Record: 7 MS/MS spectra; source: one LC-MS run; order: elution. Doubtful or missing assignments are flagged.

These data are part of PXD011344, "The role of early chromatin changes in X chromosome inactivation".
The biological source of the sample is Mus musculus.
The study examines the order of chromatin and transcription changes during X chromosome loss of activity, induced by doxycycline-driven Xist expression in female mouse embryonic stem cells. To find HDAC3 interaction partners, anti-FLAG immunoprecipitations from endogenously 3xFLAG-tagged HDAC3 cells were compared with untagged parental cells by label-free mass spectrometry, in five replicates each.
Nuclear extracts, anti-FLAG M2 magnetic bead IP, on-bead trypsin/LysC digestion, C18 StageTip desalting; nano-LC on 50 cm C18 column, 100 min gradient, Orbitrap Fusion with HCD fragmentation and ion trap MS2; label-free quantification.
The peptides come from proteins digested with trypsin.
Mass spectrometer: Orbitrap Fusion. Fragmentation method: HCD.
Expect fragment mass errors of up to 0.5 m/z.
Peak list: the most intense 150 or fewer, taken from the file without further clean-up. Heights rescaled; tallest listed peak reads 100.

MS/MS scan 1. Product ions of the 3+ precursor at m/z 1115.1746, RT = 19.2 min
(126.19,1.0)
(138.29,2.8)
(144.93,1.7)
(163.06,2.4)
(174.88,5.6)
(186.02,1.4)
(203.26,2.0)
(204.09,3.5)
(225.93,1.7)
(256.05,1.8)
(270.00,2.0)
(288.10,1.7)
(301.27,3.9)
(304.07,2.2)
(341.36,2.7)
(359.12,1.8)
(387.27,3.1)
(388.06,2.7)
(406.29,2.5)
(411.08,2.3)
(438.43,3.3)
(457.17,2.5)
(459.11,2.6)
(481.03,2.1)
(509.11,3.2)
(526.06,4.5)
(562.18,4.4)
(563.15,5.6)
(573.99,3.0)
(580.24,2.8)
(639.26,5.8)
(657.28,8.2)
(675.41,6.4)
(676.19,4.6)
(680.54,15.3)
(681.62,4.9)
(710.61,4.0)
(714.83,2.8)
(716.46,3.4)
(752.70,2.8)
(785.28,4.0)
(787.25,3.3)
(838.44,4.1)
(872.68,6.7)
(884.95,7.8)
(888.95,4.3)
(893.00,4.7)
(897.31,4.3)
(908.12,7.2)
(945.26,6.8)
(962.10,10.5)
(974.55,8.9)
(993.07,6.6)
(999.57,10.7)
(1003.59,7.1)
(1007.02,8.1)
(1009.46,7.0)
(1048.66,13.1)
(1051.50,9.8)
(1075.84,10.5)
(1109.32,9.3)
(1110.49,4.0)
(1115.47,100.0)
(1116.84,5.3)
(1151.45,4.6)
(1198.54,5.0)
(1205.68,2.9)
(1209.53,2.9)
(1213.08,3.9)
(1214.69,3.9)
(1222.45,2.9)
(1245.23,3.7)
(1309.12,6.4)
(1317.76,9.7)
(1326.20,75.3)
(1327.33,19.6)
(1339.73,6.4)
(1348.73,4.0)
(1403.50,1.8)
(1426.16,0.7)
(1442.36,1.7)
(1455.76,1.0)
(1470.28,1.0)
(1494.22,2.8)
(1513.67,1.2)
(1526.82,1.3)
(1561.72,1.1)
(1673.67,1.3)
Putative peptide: SGSSSSSIPESQSNHSNQ(+0.98)SDSGVSDTLPTGHIR
Certainty: tentative
Runners-up: SGSSSSSIPESQSNHSN(+0.98)QSDSGVSDTLPTGHIR, doubtful; SGSSSSSIPESQ(+0.98)SNHSNQSDSGVSDTLPTGHIR, doubtful; SGSSSSSIPESQSNHSNQSDSGVSDTLPTGHIR picked at isotope +1, doubtful
Peak assignments, taking the likeliest candidate: 288.10 is y_2+ +IR, 680.54 is y_6+, 1339.73 is y_13+, 1213.08 is y_23++, 1326.20 is y_25++ +PE, 406.29 is b_5+, 580.24 is b_7+ +SS, 1673.67 is b_17+, 562.18 is b_7-H2O+, 675.41 is b_8-H2O+, 204.09 is a_3+, 974.55 is y_28-H2O+++ or y_28-NH3+++, 1051.50 is b_32-H2O+++ or b_32-NH3+++, 1109.32 is precursor-H2O+++, 681.62 is y_6+ isotope

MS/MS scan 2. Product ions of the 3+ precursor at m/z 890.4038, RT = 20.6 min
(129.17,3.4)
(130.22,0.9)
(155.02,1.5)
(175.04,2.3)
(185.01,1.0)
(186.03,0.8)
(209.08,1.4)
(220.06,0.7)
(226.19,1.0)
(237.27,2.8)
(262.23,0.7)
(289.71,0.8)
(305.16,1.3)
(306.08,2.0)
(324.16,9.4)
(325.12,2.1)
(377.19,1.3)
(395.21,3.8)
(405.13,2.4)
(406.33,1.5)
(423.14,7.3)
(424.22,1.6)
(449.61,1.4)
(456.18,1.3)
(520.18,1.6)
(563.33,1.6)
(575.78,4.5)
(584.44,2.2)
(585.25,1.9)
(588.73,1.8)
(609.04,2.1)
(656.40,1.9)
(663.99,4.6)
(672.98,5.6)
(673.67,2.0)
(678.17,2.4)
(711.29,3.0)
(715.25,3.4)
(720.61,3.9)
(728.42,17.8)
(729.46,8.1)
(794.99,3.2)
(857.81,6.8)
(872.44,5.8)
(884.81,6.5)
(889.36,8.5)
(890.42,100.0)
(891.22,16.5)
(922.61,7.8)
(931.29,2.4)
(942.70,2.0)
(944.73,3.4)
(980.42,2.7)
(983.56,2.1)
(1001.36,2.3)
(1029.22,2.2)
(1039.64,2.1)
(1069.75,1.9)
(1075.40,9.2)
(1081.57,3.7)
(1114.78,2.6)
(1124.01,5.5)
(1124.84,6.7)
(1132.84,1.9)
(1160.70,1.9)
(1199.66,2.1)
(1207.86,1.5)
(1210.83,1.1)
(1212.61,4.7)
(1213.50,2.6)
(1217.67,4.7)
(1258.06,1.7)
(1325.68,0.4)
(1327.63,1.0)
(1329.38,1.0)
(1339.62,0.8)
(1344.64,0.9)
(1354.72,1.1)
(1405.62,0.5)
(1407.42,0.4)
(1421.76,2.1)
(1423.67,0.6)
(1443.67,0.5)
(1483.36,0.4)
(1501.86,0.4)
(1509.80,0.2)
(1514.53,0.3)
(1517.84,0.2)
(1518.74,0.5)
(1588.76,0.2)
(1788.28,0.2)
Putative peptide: EGHVPGAAHSEGSQIMTAT(+79.97)PPQTSAK
Certainty: confident
Peak assignments: 305.16 is y_3+ +SAK, 728.42 is y_7+, 980.42 is y_9+ +AT(+79.97), 1081.57 is y_10+ +T, 1212.61 is y_11+ +M, 1325.68 is y_12+ +I, 1075.40 is y_21++, 1124.01 is y_22++ +P, 324.16 is b_3+ +EGH, 423.14 is b_4+ +V, 520.18 is b_5+ +P, 609.04 is b_13++, 1344.64 is b_14+ +Q, 672.98 is b_14++, 1588.76 is b_16+ +IM, 794.99 is b_16++, 1132.84 is b_22++, 129.17 is y_1-H2O+, 983.56 is y_10-H3PO4+, 1124.84 is y_23-H3PO4++, 306.08 is b_3-H2O+, 405.13 is b_4-H2O+, 1327.63 is b_14-NH3+, 720.61 is b_15-H2O++, 922.61 is b_19-H3PO4++, 1217.67 is b_24-H2O++, 395.21 is a_4+, 857.81 is precursor-H3PO4+++, 884.81 is precursor-H2O+++, 424.22 is b_4+ isotope, 1213.50 is y_11+ isotope

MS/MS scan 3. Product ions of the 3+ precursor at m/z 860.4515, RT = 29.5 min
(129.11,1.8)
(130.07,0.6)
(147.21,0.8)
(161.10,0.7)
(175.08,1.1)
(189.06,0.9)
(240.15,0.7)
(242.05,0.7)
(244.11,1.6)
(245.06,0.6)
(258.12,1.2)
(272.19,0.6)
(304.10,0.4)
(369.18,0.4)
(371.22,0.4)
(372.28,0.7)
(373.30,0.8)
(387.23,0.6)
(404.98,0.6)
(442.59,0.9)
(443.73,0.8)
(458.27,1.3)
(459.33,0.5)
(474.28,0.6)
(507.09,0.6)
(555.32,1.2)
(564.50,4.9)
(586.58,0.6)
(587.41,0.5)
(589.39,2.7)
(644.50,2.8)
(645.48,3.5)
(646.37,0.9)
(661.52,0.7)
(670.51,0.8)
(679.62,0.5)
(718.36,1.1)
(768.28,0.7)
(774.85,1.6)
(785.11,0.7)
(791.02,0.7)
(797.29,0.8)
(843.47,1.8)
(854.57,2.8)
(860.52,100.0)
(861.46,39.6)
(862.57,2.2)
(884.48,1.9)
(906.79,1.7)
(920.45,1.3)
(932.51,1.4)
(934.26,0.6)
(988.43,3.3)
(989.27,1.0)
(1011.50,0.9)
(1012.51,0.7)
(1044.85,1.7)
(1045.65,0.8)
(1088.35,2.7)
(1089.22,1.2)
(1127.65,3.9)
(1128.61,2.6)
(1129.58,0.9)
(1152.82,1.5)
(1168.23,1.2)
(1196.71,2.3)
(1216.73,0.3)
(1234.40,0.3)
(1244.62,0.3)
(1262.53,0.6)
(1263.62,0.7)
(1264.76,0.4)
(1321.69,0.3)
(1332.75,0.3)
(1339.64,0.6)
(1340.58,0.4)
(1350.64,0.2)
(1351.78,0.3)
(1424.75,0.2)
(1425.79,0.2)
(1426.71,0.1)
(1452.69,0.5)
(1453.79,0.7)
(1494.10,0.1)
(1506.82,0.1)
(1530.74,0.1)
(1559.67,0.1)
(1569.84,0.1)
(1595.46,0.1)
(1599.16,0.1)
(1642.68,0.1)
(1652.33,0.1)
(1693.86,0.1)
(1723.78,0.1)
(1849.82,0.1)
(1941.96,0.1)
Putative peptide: GSIDALFNVIPPTSALGACFVFNPK picked at isotope +1
Certainty: leaning
Peak assignments: 147.21 is y_1+ +K, 244.11 is y_2+ +P, 774.85 is y_15++, 1011.50 is y_19++, 258.12 is b_3+ +GSI, 373.30 is b_4+ +D, 1127.65 is b_11+, 564.50 is b_11++, 988.43 is b_20++, 1168.23 is b_23++ +VFN, 1216.73 is b_24++ +P, 129.11 is y_1-H2O+, 240.15 is b_3-H2O+, 1128.61 is b_11+ isotope

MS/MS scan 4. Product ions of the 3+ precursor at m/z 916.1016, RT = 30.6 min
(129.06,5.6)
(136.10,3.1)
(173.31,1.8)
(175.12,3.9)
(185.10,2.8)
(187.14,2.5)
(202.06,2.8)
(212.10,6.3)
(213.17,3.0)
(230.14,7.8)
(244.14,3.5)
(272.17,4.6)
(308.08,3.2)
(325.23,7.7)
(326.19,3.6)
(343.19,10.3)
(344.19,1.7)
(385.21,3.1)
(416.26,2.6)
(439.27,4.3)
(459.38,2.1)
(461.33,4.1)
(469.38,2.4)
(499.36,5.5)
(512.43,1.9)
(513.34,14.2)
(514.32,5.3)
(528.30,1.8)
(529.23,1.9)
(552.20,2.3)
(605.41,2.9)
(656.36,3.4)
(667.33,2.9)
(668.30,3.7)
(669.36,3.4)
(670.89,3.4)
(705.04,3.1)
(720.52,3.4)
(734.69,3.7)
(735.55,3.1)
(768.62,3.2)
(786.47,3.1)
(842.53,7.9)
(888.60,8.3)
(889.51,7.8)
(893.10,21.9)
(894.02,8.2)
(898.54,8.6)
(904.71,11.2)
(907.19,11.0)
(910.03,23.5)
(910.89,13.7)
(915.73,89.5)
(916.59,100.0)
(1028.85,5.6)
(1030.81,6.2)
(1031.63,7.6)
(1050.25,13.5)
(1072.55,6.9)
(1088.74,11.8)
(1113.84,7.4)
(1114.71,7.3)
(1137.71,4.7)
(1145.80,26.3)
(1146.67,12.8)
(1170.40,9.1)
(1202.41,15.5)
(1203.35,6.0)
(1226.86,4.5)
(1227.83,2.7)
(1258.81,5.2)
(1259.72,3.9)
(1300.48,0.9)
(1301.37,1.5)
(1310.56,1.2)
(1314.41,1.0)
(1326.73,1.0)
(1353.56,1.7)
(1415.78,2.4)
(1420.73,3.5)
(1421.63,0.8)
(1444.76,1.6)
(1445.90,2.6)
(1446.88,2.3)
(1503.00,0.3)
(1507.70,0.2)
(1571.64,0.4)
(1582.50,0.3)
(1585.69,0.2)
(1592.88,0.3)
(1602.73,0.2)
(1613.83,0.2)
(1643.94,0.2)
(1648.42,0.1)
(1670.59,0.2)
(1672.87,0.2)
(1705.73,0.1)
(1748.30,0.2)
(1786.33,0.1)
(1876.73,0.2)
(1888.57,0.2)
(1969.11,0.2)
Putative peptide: QTIINDYITSQQMHHNAASAM(+15.99)AQR picked at isotope +1
Certainty: fairly confident
Peak assignments: 175.12 is y_1+ +R, 1072.55 is y_10+, 605.41 is y_11++ +H, 670.89 is y_12++ +M, 734.69 is y_13++ +Q, 842.53 is y_15++ +SQ, 893.10 is y_16++ +T, 1030.81 is y_18++ +YI, 1088.74 is y_19++ +D, 1145.80 is y_20++ +N, 1202.41 is y_21++ +I, 1258.81 is y_22++ +I, 230.14 is b_2+ +QT, 343.19 is b_3+ +I, 212.10 is b_2-H2O+, 325.23 is b_3-H2O+, 439.27 is b_4-NH3+, 552.20 is b_5-H2O+, 667.33 is b_6-H2O+, 668.30 is b_6-NH3+, 202.06 is a_2+, 910.03 is precursor-H2O+++, 136.10 is Y immonium

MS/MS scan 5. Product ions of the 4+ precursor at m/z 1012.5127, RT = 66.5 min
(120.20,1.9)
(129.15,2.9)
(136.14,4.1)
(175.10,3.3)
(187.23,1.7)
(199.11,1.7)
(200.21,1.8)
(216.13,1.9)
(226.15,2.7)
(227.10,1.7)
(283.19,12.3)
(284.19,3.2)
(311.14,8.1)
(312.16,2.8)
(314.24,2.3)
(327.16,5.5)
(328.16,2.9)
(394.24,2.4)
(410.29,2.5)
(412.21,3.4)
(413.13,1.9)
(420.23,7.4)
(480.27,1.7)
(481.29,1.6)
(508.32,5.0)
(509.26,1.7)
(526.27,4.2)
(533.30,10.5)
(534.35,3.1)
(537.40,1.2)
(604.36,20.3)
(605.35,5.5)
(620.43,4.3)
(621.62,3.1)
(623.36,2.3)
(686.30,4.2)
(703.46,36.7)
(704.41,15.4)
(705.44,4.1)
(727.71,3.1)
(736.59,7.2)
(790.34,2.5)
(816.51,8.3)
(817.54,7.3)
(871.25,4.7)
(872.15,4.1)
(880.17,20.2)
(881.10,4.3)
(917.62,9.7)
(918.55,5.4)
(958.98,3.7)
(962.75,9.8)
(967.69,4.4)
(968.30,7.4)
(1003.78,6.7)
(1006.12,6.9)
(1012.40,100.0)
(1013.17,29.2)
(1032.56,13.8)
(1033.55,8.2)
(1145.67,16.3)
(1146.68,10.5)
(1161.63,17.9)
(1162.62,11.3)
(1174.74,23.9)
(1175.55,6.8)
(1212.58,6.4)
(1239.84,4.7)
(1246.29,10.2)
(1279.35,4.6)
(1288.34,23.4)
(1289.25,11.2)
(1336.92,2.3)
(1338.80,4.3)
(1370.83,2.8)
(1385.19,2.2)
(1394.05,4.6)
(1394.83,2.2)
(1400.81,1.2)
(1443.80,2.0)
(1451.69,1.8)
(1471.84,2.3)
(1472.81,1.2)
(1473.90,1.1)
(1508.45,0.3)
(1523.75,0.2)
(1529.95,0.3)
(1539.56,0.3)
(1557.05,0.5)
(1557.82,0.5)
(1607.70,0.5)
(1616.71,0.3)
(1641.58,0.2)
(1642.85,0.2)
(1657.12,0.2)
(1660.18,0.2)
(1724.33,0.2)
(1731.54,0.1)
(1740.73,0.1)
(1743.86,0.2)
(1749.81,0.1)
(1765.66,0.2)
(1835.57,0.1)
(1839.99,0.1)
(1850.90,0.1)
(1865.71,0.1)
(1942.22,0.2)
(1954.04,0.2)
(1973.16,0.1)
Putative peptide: FYTNPIAKPIPQTPESVGNKNNSSSNVEDTIVALNMR picked at isotope +1
Certainty: tentative
Runners-up: FYTNPIAKPIPQTPESVGNKNN(+0.98)SSSNVEDTIVALNMR, doubtful; FYTNPIAKPIPQTPESVGNKN(+0.98)NSSSNVEDTIVALNMR, doubtful; FYTNPIAKPIPQTPESVGN(+0.98)KNNSSSNVEDTIVALNMR, doubtful
Peak assignments, taking the likeliest candidate: 175.10 is y_1+ +R, 420.23 is y_3+ +NM, 533.30 is y_4+ +L, 604.36 is y_5+ +A, 703.46 is y_6+ +V, 816.51 is y_7+ +I, 917.62 is y_8+ +T, 1161.63 is y_10+ +ED, 1239.84 is y_23++, 1288.34 is y_24++ +P, 1338.80 is y_25++ +T, 1451.69 is y_27++ +PQ, 1212.58 is y_34+++, 1246.29 is y_35+++ +T, 311.14 is b_2+ +FY, 412.21 is b_3+ +T, 526.27 is b_4+ +N, 623.36 is b_5+ +P, 1145.67 is b_10+, 1370.83 is b_12+ +PQ, 1471.84 is b_13+ +T, 736.59 is b_13++, 1336.92 is b_25++, 1279.35 is y_24-H2O++, 394.24 is b_3-H2O+, 790.34 is b_7-NH3+, 283.19 is a_2+, 962.75 is b_27+++ or b_18-NH3++, 1032.56 is y_9+ or b_9+, 1174.74 is y_33+++ or y_22++, 136.14 is Y immonium, 534.35 is y_4+ isotope, 704.41 is y_6+ isotope, 1146.68 is b_10+ isotope, 1162.62 is y_10+ isotope, 1472.81 is b_13+ isotope

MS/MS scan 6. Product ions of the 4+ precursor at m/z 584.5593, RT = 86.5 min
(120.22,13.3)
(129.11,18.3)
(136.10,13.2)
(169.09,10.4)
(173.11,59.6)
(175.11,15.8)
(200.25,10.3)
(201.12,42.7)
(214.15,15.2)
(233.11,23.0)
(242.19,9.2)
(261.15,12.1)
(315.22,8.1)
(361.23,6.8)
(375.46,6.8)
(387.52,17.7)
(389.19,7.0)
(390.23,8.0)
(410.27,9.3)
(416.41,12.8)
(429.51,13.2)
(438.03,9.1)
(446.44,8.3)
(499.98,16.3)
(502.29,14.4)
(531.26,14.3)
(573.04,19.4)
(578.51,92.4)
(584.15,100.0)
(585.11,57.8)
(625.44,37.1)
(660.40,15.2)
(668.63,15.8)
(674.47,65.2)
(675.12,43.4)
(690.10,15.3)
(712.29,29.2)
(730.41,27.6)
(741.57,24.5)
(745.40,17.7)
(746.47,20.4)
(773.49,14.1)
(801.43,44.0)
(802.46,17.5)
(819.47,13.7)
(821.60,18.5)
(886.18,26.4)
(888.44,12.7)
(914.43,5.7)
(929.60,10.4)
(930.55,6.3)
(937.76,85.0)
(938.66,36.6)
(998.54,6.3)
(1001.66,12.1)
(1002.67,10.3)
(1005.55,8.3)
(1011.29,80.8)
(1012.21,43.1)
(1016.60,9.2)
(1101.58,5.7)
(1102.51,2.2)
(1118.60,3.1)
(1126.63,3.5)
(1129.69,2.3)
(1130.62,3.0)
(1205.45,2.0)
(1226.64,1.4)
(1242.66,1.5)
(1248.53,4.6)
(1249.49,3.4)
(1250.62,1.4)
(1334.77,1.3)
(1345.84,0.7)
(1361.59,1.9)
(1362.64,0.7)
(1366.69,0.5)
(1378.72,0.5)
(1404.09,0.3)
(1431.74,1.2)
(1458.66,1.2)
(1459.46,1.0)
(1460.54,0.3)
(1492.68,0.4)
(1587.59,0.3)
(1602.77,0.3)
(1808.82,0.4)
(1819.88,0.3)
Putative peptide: LSIFCEQDRILQDLEDKIR picked at isotope +1
Certainty: confident
Peak assignments: 175.11 is y_1+ +R, 416.41 is y_3+ +KI, 531.26 is y_4+ +D, 660.40 is y_5+ +E, 773.49 is y_6+ +L, 387.52 is y_6++, 888.44 is y_7+ +D, 1016.60 is y_8+ +Q, 1129.69 is y_9+ +L, 1242.66 is y_10+ +I, 821.60 is y_13++ +QDR, 886.18 is y_14++ +E, 937.76 is y_15++ +C, 625.44 is y_15+++, 1011.29 is y_16++ +F, 674.47 is y_16+++, 712.29 is y_17+++ +I, 201.12 is b_2+ +LS, 1205.45 is b_10+, 998.54 is y_8-H2O+, 173.11 is a_2+, 120.22 is F immonium

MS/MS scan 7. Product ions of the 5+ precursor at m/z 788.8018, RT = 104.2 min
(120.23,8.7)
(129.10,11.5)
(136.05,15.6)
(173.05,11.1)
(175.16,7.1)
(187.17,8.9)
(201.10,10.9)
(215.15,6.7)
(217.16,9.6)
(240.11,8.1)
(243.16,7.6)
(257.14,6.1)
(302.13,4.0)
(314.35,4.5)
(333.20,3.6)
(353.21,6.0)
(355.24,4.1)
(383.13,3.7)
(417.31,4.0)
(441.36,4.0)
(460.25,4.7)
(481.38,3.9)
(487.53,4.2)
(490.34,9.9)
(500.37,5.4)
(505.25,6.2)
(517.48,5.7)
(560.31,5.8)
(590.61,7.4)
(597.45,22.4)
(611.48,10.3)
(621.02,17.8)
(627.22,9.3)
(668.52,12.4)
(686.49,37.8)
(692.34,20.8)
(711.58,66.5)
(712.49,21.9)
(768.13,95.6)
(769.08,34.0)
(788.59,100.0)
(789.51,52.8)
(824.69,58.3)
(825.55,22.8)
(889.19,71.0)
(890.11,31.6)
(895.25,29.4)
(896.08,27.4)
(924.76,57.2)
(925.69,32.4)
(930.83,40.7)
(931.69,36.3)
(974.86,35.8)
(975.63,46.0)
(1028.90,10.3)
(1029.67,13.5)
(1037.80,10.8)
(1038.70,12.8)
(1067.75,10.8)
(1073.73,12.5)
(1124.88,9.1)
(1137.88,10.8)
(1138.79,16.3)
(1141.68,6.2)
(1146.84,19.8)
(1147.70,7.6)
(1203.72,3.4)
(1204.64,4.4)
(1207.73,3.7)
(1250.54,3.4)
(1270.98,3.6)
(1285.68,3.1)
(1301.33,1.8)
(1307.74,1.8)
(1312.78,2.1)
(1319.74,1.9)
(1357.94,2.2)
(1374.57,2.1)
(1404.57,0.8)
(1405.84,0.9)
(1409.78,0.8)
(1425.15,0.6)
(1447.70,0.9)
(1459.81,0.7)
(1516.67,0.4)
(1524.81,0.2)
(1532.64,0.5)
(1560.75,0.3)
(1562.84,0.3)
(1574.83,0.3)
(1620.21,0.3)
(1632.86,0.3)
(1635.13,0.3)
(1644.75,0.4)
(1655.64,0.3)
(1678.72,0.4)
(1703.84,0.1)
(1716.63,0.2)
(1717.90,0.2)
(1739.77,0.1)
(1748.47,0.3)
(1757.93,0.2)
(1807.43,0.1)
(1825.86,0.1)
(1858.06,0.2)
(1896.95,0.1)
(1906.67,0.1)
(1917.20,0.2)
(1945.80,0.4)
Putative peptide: QQLEQMLGDHRELIDALTAEILSLREENSTMQAR picked at isotope +1
Certainty: fairly confident
Peak assignments: 175.16 is y_1+ +R, 505.25 is y_4+ +MQA, 611.48 is y_10++, 711.58 is y_12++ +SL, 768.13 is y_13++ +L, 824.69 is y_14++ +I, 889.19 is y_15++ +E, 924.76 is y_16++ +A, 974.86 is y_17++ +T, 1124.88 is y_20++ +DAL, 1270.98 is y_33+++, 257.14 is b_2+ +QQ, 129.10 is b_2++, 627.22 is b_5+ +LEQ, 314.35 is b_5++, 1146.84 is b_20++, 1204.64 is y_10-NH3+, 240.11 is b_2-NH3+, 353.21 is b_3-NH3+, 481.38 is b_4-H2O+, 1037.80 is b_18-H2O++